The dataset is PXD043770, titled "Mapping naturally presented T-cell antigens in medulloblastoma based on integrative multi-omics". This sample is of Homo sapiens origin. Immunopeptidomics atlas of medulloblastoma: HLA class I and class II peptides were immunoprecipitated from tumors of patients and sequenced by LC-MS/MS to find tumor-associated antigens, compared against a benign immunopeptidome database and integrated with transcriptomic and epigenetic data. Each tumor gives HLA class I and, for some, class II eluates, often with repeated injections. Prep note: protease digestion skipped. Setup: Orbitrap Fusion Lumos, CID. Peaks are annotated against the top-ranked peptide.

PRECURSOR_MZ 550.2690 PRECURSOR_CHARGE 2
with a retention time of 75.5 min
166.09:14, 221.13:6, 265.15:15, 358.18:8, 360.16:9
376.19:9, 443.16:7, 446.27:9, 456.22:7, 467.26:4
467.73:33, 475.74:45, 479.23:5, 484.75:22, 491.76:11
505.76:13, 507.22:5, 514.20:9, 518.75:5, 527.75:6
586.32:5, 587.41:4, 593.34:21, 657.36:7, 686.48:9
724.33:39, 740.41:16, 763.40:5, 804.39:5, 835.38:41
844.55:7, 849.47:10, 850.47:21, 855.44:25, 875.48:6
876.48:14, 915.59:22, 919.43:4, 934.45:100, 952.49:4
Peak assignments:
y1: 166.09
y2: 265.15
b7: 835.38
b8: 934.45
y8-NH3: 919.43
Shortlist:
1) YSINEDLVF [fairly high, 90%]
Modified residues: none
Molecular formula: C51H74N10O17
Precursor error: +0.1 ppm
Share of listed intensity explained: 29%
Bonds covered: 2 of 8
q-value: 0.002
From protein: Phosphatidylinositol 3,4,5-trisphosphate-dependent Rac exchanger 1 protein (PREX1, Q8TCU6)
Residues: 669-677
Taxon: Homo sapiens
Precursor neutral mass: 1098.523 Da
Residues whose order the peaks leave open: Y1-L7